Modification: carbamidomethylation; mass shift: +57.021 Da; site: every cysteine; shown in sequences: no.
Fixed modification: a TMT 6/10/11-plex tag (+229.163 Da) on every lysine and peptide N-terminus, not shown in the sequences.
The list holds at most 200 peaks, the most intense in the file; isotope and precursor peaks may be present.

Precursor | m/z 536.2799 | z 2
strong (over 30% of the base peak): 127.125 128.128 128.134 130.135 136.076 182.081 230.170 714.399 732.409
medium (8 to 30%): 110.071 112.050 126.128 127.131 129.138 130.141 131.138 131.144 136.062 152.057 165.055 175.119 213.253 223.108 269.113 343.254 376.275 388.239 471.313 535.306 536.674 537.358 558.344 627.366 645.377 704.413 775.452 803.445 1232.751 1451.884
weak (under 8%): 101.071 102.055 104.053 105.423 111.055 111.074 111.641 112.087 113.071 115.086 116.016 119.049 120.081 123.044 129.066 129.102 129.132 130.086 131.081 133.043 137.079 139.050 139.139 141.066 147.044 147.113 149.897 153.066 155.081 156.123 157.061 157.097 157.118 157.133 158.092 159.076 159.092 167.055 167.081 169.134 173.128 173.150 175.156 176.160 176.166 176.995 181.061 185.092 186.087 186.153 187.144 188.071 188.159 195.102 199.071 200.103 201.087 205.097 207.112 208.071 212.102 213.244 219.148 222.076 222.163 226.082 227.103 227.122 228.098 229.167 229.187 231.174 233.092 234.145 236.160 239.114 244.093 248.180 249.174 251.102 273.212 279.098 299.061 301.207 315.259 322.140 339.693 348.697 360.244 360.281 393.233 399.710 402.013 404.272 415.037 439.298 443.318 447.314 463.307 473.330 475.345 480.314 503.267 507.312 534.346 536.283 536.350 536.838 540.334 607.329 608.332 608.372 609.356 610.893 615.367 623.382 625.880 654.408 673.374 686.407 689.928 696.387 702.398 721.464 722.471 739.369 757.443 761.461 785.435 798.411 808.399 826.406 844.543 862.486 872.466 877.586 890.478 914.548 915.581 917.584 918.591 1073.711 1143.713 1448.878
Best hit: LQSSSASY (prob. 99%)
Calculated monoisotopic mass: 1070.5447 Da | Backbone bonds with an ion: 7 of 7 | Protein match: Keratin, type I cytoskeletal 13 (KRT13, P13646) | Taxon: Homo sapiens | Cleavage: one end was not made by the enzyme | Residues the ladder does not order: none
Assignments: [(127.125, "reporter ion"), (128.134, "reporter ion"), (230.170, "cleaved tag"), (182.081, "y1"), (130.135, "reporter ion"), (732.409, "b5"), (136.076, "imm. Y"), (714.399, "b5-H2O"), (128.128, "reporter ion"), (130.141, "reporter ion"), (269.113, "y2"), (127.131, "reporter ion"), (126.128, "reporter ion"), (129.138, "reporter ion"), (471.313, "b2"), (131.144, "reporter ion"), (131.138, "reporter ion"), (645.377, "b4"), (343.254, "b1"), (803.445, "b6"), (558.344, "b3"), (704.413, "a5"), (775.452, "a6"), (627.366, "b4-H2O"), (159.076, "internal-SA"), (890.478, "b7"), (251.102, "y2-H2O"), (129.132, "reporter ion"), (315.259, "a1"), (785.435, "b6-H2O"), (540.334, "b3-H2O"), (872.466, "b7-H2O"), (322.140, "y3-H2O"), (862.486, "a7"), (231.174, "cleaved tag 13C"), (536.283, "precursor(2+)"), (101.071, "imm. Q"), (131.081, "internal-SA-CO"), (137.079, "imm. Y 13C"), (443.318, "a2"), (141.066, "internal-SA-H2O")]

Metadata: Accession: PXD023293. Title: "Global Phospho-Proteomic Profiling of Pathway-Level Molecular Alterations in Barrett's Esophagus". The sample material stems from Homo sapiens. Sample conditions: material: esophageal biopsy; multiplexed: Barrett's esophagus, paired adjacent normal and non-Barrett's control biopsies. Enzyme used for proteolysis: trypsin. Run on Q Exactive HF-X. Fragment m/z values are singly charged equivalents where a charge could be assigned, and as recorded otherwise.